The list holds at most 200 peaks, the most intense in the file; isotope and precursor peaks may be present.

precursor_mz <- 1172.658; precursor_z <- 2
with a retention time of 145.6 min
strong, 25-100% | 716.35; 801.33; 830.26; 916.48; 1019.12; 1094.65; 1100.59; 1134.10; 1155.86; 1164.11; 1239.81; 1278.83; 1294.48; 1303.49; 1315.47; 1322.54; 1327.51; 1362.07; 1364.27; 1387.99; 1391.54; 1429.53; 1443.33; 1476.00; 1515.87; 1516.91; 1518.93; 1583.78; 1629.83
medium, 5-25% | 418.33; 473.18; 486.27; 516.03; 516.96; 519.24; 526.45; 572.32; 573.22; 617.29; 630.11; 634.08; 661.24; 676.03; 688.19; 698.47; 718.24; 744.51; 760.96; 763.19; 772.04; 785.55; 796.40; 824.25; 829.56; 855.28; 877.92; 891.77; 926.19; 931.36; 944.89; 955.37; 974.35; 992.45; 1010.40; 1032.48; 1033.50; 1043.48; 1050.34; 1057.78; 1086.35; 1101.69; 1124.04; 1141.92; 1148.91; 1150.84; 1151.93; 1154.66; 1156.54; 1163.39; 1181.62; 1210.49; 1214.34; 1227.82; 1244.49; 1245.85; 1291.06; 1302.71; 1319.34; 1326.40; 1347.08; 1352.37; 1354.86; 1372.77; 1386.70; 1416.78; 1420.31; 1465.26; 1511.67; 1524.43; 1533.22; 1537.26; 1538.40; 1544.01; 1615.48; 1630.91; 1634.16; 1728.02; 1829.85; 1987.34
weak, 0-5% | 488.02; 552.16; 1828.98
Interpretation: (+229.16)-AGSATVLSGSIAGLEGGSQLALR
Assignment confidence: fairly confident
Monoisotopic mass: 2343.2961 Da; Share of listed intensity explained: 15%; Bond coverage: 9 of 22; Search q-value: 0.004; Precursor neutral mass: 2343.301 Da
What each peak is: 516.03 [b4], 617.29 [b5], 698.47 [b6-H2O], 716.35 [b6], 744.51 [y7], 801.33 [y8], 829.56 [b7], 916.48 [b8], 955.37 [b9-H2O], 1032.48 [a10], 1043.48 [y10], 1100.59 [y11], 1101.69 [y11 13C], 1154.66 [y12-NH3], 1244.49 [b12], 1354.86 [y14-NH3], 1515.87 [y16], 1544.01 [b15], 1728.02 [y18], 1828.98 [y19]

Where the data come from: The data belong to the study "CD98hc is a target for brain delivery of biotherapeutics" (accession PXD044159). Sample origin: Homo sapiens. Digestion protease: trypsin. The measurements used Orbitrap Fusion as the mass spectrometer and CID for fragmentation. MS2 resolution: low (0.5 m/z tolerance).